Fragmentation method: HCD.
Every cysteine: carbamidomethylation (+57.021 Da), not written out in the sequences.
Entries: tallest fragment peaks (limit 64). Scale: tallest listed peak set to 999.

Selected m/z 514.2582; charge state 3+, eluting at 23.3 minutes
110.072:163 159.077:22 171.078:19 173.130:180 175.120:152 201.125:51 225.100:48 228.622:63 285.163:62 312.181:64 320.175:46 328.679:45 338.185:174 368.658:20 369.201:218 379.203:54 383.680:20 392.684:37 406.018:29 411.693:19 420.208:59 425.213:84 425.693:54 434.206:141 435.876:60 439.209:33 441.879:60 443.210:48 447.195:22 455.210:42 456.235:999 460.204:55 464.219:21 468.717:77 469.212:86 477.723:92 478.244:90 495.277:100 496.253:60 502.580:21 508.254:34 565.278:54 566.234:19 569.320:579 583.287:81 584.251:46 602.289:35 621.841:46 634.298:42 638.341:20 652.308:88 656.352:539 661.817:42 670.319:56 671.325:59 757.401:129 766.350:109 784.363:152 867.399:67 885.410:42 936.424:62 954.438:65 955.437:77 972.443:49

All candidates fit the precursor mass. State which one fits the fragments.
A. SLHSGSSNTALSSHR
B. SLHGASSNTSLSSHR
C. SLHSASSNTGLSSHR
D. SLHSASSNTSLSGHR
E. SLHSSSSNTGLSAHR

Option D: SLHSASSNTSLSGHR. The b and y ions that match come to 6 for A, 5 for B, 17 for C, 23 for D and 6 for E.

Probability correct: 99%
Identified fragments: 110.072 is Imm-H, 159.077 is int(SA), 173.130 is a2, 175.120 is y1, 201.125 is b2, 225.100 is int(HS), 228.622 is y4++, 285.163 is y5++, 312.181 is y2, 320.175 is b3-H2O, 328.679 is y6++, 338.185 is b3, 369.201 is y3, 379.203 is y7++, 383.680 is b8-H2O++, 392.684 is b8++, 425.213 is b4, 434.206 is b9-H2O++, 439.209 is y4-NH3, 443.210 is b9++, 456.235 is y4, 477.723 is b10-H2O++, 478.244 is b5-H2O, 496.253 is b5, 508.254 is parent-H2O+++, 565.278 is b6-H2O, 569.320 is y5, 583.287 is b6, 602.289 is y12++, 638.341 is y6-H2O, 652.308 is b7-H2O, 656.352 is y6, 661.817 is y13-H2O++, 670.319 is b7, 757.401 is y7, 766.350 is b8-H2O, 784.363 is b8, 867.399 is b9-H2O, 885.410 is b9, 954.438 is b10-H2O, 955.437 is b10-H2O isotope, 972.443 is b10